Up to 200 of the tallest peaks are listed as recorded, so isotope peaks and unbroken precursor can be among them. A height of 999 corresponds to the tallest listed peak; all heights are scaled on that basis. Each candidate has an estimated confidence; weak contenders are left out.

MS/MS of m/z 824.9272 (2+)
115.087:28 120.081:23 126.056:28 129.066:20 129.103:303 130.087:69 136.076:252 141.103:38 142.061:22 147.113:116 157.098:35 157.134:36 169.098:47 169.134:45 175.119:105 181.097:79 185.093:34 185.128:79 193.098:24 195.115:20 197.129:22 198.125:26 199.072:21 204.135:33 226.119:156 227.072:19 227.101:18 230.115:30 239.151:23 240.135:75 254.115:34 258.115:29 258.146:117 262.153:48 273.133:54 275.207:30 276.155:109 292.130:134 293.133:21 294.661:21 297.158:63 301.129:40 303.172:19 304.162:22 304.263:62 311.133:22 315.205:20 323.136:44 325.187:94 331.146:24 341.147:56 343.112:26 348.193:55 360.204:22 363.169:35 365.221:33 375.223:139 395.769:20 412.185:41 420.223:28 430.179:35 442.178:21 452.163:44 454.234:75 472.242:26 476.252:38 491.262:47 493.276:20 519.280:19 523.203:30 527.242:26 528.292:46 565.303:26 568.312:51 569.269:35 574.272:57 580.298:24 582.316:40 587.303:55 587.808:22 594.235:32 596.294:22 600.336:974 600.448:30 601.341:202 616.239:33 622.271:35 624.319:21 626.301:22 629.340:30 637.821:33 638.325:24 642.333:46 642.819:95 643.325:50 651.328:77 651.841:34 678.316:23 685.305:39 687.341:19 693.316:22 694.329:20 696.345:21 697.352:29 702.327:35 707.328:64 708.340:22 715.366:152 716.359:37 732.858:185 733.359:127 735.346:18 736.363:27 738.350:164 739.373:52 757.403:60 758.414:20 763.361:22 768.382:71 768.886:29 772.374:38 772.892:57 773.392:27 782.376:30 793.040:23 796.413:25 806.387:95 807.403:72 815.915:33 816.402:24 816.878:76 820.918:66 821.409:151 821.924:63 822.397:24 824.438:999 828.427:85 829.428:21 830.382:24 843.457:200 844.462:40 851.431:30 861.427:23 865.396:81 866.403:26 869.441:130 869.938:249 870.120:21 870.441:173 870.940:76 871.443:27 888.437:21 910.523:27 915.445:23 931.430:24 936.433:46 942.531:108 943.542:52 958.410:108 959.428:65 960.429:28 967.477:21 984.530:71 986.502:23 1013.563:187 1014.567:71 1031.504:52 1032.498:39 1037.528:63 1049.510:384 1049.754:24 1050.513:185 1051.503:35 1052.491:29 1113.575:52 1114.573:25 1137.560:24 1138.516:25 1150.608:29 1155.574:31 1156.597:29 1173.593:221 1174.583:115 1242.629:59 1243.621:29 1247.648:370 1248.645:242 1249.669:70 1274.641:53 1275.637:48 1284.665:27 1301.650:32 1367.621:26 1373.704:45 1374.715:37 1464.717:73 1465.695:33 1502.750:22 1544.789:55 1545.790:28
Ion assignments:
ion	m/z
y1-H2O	129.103
y1-NH3	130.087
Imm-Y	136.076
y1	147.113
a2	157.134
b2	185.128
PQ-CO internal	198.125
PQ internal	226.119
y2-H2O	258.146
y2	276.155
YQ internal	292.130
YQ internal isotope	293.133
PQV internal	325.187
C[+57.0215]AV internal	331.146
DPQ internal	341.147
b3	348.193
AYQ internal	363.169
y3	375.223
YQC[+57.0215] internal	452.163
b4	476.252
y5-H2O	582.316
y10 2+	587.303
y10 2+ isotope	587.808
y5	600.336
y5 isotope	601.341
b11 2+	637.821
b11 2+ isotope	638.325
y11-H2O 2+	642.333
y11-NH3 2+	642.819
y11-NH3 2+ isotope	643.325
y11 2+	651.328
b12 2+	687.341
y6-H2O	697.352
b6	707.328
y6	715.366
y12 2+	732.858
y12 2+ isotope	733.359
y13 2+	768.382
y13 2+ isotope	768.886
b7	806.387
p-H2O 2+	815.915
p-NH3 2+	816.402
y7	843.457
y7 isotope	844.462
y8	942.531
y8 isotope	943.542
y9	1013.563
y9 isotope	1014.567
b9-H2O	1031.504
b9	1049.510
b9 isotope	1050.513
y10-H2O	1155.574
y10	1173.593
b11	1274.641
b11 isotope	1275.637
y11	1301.650
b12	1373.704
b12 isotope	1374.715
y12	1464.717
b13	1502.750
Shortlist:
  LAYQC[+57.0215]AVKDPQVEK: secure, 99%
Elemental formula: C72H117N19O23S
Theoretical neutral mass: 1647.8290 Da
Backbone bonds with an ion: 12 of 13
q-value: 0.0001
Protein: PCI domain-containing protein (TGGT1_227960, A0A125YTC9)
Position in protein: 57-70

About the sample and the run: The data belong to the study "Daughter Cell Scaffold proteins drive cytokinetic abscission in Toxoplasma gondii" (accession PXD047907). Taxon: Toxoplasma gondii GT1. The sample: material: tachyzoites. Digestion: trypsin. Note that the instrument was Q Exactive.